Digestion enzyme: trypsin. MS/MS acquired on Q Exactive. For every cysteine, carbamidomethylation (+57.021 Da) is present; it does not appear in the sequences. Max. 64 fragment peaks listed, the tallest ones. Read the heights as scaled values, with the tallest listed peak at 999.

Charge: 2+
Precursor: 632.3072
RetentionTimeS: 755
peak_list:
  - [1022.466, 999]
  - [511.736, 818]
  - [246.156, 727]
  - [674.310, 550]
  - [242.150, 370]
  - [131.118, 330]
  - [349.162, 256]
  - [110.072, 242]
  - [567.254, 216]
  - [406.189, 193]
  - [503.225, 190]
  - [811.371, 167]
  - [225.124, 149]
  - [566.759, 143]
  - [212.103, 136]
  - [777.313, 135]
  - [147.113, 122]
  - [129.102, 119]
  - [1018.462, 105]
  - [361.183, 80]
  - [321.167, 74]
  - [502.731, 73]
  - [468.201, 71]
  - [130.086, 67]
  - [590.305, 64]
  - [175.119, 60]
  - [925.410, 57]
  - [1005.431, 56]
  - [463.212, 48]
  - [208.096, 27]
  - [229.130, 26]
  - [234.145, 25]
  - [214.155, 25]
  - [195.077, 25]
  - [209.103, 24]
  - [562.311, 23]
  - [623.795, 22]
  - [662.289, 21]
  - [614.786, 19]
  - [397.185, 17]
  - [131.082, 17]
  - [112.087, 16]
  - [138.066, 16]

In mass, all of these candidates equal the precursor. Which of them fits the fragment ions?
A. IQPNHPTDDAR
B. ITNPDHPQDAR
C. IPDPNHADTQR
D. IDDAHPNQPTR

Selected: A, IQPNHPTDDAR. b and y ions matched: 13 for A, 4 for B, 1 for C and 1 for D.

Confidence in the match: almost certain
Ions assigned: 110.072 = imm H, 112.087 = imm R-NH3, 175.119 = y1, 212.103 = PN internal, 214.155 = a2, 225.124 = b2-NH3, 229.130 = y2-NH3, 242.150 = b2, 246.156 = y2, 349.162 = PNH internal, 361.183 = y3, 397.185 = y7-H2O(2+), 406.189 = y7(2+), 463.212 = y8(2+), 502.731 = y9-H2O(2+), 503.225 = y9-NH3(2+), 511.736 = y9(2+), 562.311 = a5, 566.759 = y10-H2O(2+), 567.254 = y10-NH3(2+), 590.305 = b5, 623.795 = precursor-NH3(2+), 662.289 = PNHPTD internal, 674.310 = y6, 811.371 = y7, 925.410 = y8, 1005.431 = y9-NH3, 1018.462 = b9, 1022.466 = y9